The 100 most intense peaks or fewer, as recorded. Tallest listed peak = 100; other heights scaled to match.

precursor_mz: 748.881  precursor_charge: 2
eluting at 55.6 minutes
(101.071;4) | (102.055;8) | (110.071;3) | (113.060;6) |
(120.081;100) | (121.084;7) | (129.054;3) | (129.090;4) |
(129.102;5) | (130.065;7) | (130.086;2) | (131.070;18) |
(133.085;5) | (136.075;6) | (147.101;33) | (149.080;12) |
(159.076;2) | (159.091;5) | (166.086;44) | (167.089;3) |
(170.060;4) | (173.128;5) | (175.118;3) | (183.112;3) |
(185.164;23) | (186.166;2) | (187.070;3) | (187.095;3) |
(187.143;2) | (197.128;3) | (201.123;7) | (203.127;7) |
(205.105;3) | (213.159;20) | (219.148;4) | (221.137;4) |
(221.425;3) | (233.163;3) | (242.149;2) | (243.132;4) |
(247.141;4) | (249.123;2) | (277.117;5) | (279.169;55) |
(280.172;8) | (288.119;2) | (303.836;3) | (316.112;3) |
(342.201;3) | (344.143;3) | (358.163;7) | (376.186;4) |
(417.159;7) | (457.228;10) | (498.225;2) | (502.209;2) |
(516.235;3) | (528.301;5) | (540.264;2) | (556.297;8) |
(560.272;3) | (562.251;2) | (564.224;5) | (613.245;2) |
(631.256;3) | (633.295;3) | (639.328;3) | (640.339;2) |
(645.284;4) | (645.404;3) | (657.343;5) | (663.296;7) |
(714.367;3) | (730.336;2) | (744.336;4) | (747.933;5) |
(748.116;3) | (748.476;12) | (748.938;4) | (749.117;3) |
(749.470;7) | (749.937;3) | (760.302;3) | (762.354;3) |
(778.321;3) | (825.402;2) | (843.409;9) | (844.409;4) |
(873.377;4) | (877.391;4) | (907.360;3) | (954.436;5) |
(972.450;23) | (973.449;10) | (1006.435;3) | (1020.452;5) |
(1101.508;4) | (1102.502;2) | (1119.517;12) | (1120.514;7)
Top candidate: VLEDVTGEEFVLF
Estimated probability: 99%
Share of listed intensity explained: 62%; Bonds covered: 11 of 12; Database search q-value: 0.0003; Taxon: Homo sapiens; Cleavage: one end was not made by the enzyme; Residues the ladder does not order: V1-L2
Peak labels: y(1) 166.086; y(2) 279.169; b(2) 213.159; b(3) 342.201; b(4) 457.228; b(5) 556.297; b(6) 657.343; b(7) 714.367; b(8) 843.409; b(9) 972.450; b(10) 1119.517; b(6)-H2O 639.328; b(8)-H2O 825.402; b(9)-H2O 954.436; b(10)-H2O 1101.508; a(2) 185.164; a(5) 528.301; internal TG 159.076; internal VT-CO 173.128; internal VT-H2O 183.112; internal GE 187.070; internal VT 201.123; internal FV-CO 219.148; internal LE 243.132; internal FV 247.141; internal EF-CO 249.123; internal EF 277.117; internal TGE 288.119; internal GEE 316.112; internal EDV 344.143; internal EFV 376.186; internal TGEE 417.159; E immonium 102.055; F immonium 120.081; F immonium isotope 121.084; y(1) isotope 167.089; a(2) isotope 186.166; y(2) isotope 280.172; b(8) isotope 844.409; b(9) isotope 973.449; b(10)-H2O isotope 1102.502; b(10) isotope 1120.514

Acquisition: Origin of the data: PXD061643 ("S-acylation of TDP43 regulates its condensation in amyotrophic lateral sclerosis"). The sample material stems from Homo sapiens. Digested with trypsin. These are HCD spectra acquired on Q Exactive.